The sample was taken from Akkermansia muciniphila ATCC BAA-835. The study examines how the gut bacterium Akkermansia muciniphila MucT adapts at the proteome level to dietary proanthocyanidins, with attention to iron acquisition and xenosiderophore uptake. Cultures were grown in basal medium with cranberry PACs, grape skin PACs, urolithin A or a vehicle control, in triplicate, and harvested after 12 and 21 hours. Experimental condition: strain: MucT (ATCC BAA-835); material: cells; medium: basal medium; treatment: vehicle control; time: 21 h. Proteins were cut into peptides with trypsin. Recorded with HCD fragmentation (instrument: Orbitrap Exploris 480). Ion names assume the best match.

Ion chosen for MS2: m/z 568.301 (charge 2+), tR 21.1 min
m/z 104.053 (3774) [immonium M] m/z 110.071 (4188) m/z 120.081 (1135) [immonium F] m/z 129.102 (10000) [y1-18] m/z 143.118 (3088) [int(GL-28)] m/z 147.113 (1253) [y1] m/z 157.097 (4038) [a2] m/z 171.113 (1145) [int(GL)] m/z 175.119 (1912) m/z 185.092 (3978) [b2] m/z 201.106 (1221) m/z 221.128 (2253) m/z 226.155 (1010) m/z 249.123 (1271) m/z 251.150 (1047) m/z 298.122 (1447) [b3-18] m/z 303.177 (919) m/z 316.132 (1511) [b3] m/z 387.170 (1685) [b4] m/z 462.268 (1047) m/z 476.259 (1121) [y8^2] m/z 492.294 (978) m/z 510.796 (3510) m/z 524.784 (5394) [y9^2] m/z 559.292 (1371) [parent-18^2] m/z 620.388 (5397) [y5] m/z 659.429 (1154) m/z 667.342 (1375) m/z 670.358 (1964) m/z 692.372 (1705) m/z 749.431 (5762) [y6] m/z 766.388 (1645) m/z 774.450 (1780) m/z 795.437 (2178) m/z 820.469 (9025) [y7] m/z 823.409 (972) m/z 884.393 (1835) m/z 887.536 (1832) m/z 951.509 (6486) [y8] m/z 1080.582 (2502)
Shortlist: {"SPMAEGLFRK": "99%"}
Modified residues: none
Monoisotopic mass: 1134.5856 Da
Share of listed intensity explained: 64%
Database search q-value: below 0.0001